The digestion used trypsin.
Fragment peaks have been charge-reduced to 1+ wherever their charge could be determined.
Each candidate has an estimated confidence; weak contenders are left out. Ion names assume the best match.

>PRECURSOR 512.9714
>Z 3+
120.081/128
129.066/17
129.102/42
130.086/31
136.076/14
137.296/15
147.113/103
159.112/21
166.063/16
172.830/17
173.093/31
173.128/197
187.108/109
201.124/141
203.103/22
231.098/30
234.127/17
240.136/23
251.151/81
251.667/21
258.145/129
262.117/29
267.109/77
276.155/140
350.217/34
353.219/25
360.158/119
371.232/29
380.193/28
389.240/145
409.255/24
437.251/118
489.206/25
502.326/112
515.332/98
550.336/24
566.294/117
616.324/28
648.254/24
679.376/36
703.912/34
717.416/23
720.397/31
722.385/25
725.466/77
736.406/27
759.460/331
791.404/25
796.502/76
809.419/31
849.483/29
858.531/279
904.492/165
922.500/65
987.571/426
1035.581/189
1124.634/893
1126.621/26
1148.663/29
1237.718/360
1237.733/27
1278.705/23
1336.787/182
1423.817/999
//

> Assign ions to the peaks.
147.113  y1 +K
276.155  y2 +E
389.240  y3 +L
502.326  y4 +L
251.667  y4^2
759.460  y7 +GSI
858.531  y8 +V
987.571  y9 +E
1124.634  y10 +H
1237.718  y11 +L
1336.787  y12 +V
1423.817  y13 +S
201.124  b2 +LS
550.336  b5 +VLH
679.376  b6 +E
922.500  b9 +VGS
1035.581  b10 +I
1148.663  b11 +L
129.102  y1-H2O
130.086  y1-NH3
258.145  y2-H2O
371.232  y3-H2O
904.492  b9-H2O
173.128  a2
159.112  internal-SV-CO
187.108  internal-SV
251.151  internal-LH
267.109  internal-HE
350.217  internal-VLH
380.193  internal-LHE
437.251  internal-SVLH

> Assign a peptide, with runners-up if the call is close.
LSVLHEVGSILLEK (0.99)

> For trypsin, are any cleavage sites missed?
Zero.

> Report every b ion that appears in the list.
b2, b5, b6, b9, b10 and b11.

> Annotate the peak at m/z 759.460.
The signal at m/z 759.460 corresponds to y7, namely the last 7 residues (GSILLEK), charge 1+.